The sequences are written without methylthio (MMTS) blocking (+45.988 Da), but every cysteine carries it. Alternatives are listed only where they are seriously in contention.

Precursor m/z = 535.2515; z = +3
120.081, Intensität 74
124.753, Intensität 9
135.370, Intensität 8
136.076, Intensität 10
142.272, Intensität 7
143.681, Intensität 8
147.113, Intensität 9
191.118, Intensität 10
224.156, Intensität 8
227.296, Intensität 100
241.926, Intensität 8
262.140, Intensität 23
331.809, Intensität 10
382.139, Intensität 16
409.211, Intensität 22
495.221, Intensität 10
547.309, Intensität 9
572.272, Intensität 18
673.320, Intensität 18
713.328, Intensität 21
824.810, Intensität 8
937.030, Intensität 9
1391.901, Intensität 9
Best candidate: EDHLFAAFTYFDK (near certain, 99%)
Calculated monoisotopic mass: 1602.7355 Da; Mass error: -1.7 ppm; Bond coverage: 8 of 12; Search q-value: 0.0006; Order not shown by the fragments: E1-H3, F5-A6, A7-F8
Ions assigned:
F immonium	120.081
Y immonium	136.076
y1	147.113
y2	262.140
b3	382.139
y3	409.211
b4	495.221
y4	572.272
y5	673.320
b6	713.328

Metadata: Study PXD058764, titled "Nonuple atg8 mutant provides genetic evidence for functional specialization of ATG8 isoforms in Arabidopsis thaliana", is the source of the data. Sample: Arabidopsis thaliana. Experimental condition: strain: Col-0; material: seedlings, 7-day-old; extract: streptavidin pull-down of biotinylated proteins, on-bead trypsin digest. enzyme=trypsin. MS2 spectra: HCD, acquired on Orbitrap Exploris 480.